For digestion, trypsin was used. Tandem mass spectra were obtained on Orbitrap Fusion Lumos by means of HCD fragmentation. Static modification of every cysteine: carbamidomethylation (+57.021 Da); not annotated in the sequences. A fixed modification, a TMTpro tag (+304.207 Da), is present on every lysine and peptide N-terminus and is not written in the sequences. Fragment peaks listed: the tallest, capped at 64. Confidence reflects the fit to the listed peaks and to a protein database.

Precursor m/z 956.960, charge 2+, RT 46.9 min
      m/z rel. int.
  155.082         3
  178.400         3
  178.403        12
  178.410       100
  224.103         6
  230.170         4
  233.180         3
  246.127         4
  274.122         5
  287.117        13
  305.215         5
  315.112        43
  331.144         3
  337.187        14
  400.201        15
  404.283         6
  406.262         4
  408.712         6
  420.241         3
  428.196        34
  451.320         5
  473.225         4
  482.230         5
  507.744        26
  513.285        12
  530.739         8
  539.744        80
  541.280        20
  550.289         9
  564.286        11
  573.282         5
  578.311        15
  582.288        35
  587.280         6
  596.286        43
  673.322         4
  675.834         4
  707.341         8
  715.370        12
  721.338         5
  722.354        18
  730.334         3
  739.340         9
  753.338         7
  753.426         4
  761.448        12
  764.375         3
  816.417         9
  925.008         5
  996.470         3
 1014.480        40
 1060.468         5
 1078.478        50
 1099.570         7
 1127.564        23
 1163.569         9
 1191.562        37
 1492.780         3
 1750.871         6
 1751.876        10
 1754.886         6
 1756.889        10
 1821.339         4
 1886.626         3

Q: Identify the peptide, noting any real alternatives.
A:
* TGDHTM[Oxidation]DIPGCLLY	0.99

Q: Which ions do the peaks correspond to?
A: 722.354 -> y6 | 406.262 -> b1 | 578.311 -> b3 | 715.370 -> b4 | 816.417 -> b5 | 1078.478 -> b7 | 539.744 -> b7 2+ | 1191.562 -> b8 | 596.286 -> b8 2+ | 673.322 -> b10 2+ | 753.338 -> b11 2+ | 1014.480 -> b7-CH4SO | 1060.468 -> b7-H2O | 530.739 -> b7-H2O 2+ | 1127.564 -> b8-CH4SO | 587.280 -> b8-H2O 2+ | 1163.569 -> a8 | 315.112 -> internal-PGC | 331.144 -> internal-GCL | 428.196 -> internal-IPGC | 541.280 -> internal-PGCLL | 305.215 -> tag ion

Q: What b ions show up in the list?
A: b1, b3, b4, b5, b7, b8, b10 and b11.

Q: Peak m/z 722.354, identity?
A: That peak, m/z 722.354, is y6: the last 6 residues (PGCLLY), charge 1+.